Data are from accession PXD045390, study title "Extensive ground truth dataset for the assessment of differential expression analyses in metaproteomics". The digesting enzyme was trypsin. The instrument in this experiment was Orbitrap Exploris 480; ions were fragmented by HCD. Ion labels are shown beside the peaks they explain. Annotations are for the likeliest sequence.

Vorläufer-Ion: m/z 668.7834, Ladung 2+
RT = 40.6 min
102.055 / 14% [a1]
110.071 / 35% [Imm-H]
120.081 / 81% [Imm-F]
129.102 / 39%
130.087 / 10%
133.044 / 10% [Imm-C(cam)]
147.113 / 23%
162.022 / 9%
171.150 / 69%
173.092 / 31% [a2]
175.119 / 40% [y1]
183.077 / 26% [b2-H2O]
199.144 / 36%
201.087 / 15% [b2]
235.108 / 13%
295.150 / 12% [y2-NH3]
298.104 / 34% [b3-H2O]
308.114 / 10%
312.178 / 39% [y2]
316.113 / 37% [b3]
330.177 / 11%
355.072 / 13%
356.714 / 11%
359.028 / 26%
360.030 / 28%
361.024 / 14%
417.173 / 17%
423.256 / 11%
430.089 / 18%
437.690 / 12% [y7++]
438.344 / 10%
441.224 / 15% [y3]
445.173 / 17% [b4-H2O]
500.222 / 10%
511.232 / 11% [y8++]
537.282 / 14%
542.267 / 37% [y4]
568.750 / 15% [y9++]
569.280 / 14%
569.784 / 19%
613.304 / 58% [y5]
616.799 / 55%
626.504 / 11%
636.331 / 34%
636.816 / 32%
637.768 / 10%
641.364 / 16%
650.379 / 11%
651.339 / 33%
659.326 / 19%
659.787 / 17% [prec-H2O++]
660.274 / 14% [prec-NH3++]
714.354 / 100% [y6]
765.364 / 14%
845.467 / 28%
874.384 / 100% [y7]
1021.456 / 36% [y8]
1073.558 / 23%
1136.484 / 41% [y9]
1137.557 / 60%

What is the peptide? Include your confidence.
EADFC[Carbamidomethyl]TATEHR
Estimated probability: 0.99

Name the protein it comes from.
Ribulokinase (araB, Q1MBI2, Rhizobium johnstonii), residues 118 to 128 (not unique: other genes encoding it, 8).

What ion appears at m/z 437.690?
m/z 437.690: y7++, the last 7 residues (CTATEHR), charge 2+.

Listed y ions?
y1, y2, y3, y4, y5, y6, y7, y8 and y9.